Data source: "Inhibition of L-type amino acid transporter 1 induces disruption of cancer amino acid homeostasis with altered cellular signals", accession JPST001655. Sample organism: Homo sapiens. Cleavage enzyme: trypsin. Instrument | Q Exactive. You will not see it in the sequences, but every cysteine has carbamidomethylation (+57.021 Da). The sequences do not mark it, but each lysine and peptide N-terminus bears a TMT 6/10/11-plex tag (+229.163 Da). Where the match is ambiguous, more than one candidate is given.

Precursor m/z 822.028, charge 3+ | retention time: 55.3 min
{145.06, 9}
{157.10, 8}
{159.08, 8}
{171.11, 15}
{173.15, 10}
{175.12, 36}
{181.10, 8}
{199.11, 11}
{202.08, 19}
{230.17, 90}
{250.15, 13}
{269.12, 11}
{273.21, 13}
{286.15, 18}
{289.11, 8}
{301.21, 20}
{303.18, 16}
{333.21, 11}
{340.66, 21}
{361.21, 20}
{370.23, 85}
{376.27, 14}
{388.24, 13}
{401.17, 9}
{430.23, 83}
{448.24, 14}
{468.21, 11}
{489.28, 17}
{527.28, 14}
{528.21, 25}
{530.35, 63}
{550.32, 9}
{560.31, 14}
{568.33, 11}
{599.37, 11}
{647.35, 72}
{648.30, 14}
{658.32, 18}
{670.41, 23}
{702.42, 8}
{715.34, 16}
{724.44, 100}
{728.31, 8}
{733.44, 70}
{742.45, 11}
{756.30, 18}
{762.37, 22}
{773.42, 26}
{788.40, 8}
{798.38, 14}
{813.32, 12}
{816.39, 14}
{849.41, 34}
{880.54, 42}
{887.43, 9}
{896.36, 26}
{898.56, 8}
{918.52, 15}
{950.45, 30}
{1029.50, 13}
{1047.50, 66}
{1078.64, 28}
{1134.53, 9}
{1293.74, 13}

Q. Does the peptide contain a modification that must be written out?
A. Yes, phosphorylation on S2.

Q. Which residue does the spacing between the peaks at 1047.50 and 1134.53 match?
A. The match is serine (S): gap 87.03, residue mass 87.03.

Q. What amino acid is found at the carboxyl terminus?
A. R, arginine.

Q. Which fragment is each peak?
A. y1 = 175.12, y2 = 303.18, y4 = 489.28, y5 = 560.31, y6 = 647.35, y7 = 762.37, y8 = 849.41, y9 = 950.45, y10 = 1047.50, y11 = 1134.53, b1 = 361.21, b2 = 528.21, b4 = 756.30, b5 = 813.32, y2-NH3 = 286.15, y10-H2O = 1029.50, b2-H3PO4 = 430.23, b3-H3PO4 = 527.28, b4-H3PO4 = 658.32, b5-H3PO4 = 715.34, b6-H3PO4 = 816.39, b6-H2O = 896.36, b7-H3PO4 = 887.43, a1 = 333.21, a4 = 728.31, int SG = 145.06, int GT = 159.08, int PT-CO = 171.11, int PT-H2O = 181.10, int PT = 199.11, int SN = 202.08, int SNS = 289.11, int PTSD = 401.17, cleaved tag = 230.17

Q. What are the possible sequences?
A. MS[Phospho]PMGTASGSNSPTSDSASVQR - secure, 99%

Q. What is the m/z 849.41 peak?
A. The ion y8 accounts for m/z 849.41: the last 8 residues (SDSASVQR), charge 1+.

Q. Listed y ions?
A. y1, y2, y4, y5, y6, y7, y8, y9, y10 and y11.